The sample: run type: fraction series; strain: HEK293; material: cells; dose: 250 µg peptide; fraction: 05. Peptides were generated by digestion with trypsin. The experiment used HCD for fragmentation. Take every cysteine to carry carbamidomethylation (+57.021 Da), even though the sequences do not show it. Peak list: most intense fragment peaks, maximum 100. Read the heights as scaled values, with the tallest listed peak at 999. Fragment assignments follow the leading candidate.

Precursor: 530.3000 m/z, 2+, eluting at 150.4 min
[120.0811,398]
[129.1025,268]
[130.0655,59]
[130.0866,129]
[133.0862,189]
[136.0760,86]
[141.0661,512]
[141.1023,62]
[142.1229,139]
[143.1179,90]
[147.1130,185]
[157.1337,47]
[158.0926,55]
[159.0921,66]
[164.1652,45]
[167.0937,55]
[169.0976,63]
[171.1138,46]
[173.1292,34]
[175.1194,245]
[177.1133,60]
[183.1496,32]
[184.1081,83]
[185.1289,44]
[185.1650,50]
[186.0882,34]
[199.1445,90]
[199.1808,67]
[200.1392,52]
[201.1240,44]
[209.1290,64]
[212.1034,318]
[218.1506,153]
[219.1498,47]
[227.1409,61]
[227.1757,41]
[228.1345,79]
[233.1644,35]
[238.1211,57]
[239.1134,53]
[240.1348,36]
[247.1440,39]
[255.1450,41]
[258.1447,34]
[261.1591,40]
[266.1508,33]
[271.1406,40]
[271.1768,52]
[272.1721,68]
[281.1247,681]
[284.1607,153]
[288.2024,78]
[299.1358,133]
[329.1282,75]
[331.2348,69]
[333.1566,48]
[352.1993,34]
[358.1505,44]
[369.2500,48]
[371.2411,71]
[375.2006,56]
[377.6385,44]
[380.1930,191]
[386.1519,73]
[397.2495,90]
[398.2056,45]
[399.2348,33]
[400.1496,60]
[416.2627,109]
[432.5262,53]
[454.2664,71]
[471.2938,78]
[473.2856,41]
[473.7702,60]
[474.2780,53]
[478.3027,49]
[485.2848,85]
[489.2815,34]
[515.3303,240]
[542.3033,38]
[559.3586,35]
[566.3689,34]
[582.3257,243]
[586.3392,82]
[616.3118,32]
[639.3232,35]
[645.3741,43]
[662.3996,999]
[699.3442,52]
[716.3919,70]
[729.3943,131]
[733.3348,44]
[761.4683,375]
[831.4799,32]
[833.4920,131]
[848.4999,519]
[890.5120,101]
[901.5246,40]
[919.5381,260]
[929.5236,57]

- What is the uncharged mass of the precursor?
  M = (m/z − 1.00728) × 2 = 1058.585 Da.

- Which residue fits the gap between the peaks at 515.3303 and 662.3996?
  The gap is 147.0693, which matches phenylalanine (F), residue mass 147.0684.

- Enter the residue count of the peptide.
  Length: 9 residues.

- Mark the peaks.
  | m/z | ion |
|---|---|
| 175.1194 | y1 +R |
| 288.2024 | y2 +L |
| 416.2627 | y3 +Q |
| 515.3303 | y4 +V |
| 662.3996 | y5 +F |
| 761.4683 | y6 +V |
| 848.4999 | y7 +S |
| 919.5381 | y8 +A |
| 141.0661 | b1 +[Carbamyl]-P |
| 212.1034 | b2 +A |
| 299.1358 | b3 +S |
| 398.2056 | b4 +V |
| 158.0926 | y1-NH3 |
| 271.1768 | y2-NH3 |
| 399.2348 | y3-NH3 |
| 645.3741 | y5-NH3 |
| 831.4799 | y7-NH3 |
| 901.5246 | y8-H2O |
| 281.1247 | b3-H2O |
| 380.1930 | b4-H2O |
| 184.1081 | a2 |
| 271.1406 | a3 |
| 200.1392 | int. VQ-CO |
| 219.1498 | int. VF-CO |
| 228.1345 | int. VQ |
| 240.1348 | int. ASV-H2O |
| 247.1440 | int. VF |
| 258.1447 | int. ASV |
| 375.2006 | int. FVQ |
| 120.0811 | immonium F |

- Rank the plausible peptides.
  [Carbamyl]-PASVFVQLR
Match probability: 0.99